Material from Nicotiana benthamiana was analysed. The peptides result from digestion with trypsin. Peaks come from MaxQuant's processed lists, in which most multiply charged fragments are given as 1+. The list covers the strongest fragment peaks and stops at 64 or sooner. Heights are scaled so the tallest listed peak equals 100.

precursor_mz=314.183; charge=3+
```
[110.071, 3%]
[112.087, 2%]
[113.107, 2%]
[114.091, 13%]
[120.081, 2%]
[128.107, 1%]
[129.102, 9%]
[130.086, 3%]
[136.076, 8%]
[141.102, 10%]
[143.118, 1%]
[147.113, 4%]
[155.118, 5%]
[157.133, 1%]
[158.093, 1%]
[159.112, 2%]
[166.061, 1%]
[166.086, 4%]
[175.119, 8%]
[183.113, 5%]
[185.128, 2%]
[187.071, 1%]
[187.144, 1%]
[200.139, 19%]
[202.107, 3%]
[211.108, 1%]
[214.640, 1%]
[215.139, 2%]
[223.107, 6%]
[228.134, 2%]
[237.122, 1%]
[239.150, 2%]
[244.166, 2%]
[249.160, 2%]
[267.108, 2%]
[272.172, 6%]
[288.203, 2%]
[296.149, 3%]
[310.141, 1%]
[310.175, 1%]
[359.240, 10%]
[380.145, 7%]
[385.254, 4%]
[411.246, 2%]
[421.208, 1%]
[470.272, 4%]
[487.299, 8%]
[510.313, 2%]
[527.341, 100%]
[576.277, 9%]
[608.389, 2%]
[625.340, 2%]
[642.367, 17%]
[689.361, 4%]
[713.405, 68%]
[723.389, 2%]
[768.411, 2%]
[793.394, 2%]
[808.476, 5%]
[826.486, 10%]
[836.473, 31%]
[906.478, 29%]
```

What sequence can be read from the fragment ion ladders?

Since the precursor at m/z 314.183 has charge 3+, its neutral mass is 939.527 Da.

y-ion series, C-terminus onward, starting at 19.018 (water plus a proton):
y1 175.119: +156.101 = R
y2 272.172: +97.053 = P
y4 527.341: +255.169 = a gap that fits R + V (order open)
y5 642.367: +115.026 = D
y6 713.405: +71.038 = A
y7 826.486: +113.081 = L/I
Final y -> MH+: 114.05 = N

From these steps alone: NLAD[255.169 Da]PR. Read L as L or I.

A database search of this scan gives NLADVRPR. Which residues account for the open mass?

255.169: VR, 255.170 by calculation
Total: 939.525 Da calculated, 939.527 Da from the precursor.

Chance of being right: 0.99
Peaks accounted for: R-NH3 immonium at 112.087, internal LA-CO at 157.133, y1-NH3 at 158.093, y1 at 175.119, internal LA at 185.128, internal AD at 187.071, a2 at 200.139, b2-NH3 at 211.108, y3²⁺ at 214.640, b2 at 228.134, y2 at 272.172, y3-NH3 at 411.246, y4-NH3 at 510.313, y4 at 527.341, y5-NH3 at 625.340, y5 at 642.367, y6 at 713.405, y7-H2O at 808.476, y7 at 826.486